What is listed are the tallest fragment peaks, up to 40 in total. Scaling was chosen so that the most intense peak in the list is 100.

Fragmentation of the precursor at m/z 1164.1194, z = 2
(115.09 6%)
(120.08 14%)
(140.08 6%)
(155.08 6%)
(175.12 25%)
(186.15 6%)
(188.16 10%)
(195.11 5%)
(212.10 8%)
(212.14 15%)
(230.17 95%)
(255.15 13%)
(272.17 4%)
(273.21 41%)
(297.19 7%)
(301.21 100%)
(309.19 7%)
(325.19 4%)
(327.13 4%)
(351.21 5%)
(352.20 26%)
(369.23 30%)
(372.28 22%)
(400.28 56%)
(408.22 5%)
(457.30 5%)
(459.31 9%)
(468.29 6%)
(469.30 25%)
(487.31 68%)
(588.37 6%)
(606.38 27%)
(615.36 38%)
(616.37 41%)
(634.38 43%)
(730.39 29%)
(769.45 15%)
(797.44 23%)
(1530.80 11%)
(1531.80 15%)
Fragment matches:
ion	m/z
y1	175.12
y2	272.17
y3	369.23
y4	468.29
y5	615.36
y6	730.39
y14	1530.80
b1	301.21
b2	400.28
b3	487.31
b4	634.38
b5	797.44
y2-NH3	255.15
y3-H2O	351.21
y3-NH3	352.20
b3-H2O	469.30
b4-H2O	616.37
a1	273.21
a2	372.28
a3	459.31
a4	606.38
a5	769.45
PG internal	155.08
PP internal	195.11
PGG internal	212.10
PGGL internal	325.19
F immonium	120.08
intact tag	230.17
y14 M+1	1531.80
Peptide: (tmt)-AVSFYPGGLTFLDDFVPPR [99%]
Theoretical neutral mass: 2326.2201 Da
Precursor mass error: +1.8 ppm
Cleavages seen: 11 of 18
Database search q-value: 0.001
Source protein: Carnosine synthase 1 (Carns1, Q6ZPS2)
Protein positions: 29-47
Observed mass: 2326.224 Da

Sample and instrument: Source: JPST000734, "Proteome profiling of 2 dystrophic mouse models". The sample derives from Mus musculus. Sample details: strain: C57BL/6 background; material: tibialis anterior muscle; health: mixed: healthy and Duchenne muscular dystrophy models; time: 16 weeks of age; multiplexed genotypes: wild type, mdx, mdx52 (3 mice each); fraction: IEF fraction 32. The digesting enzyme was trypsin. Acquisition: HCD on Q Exactive.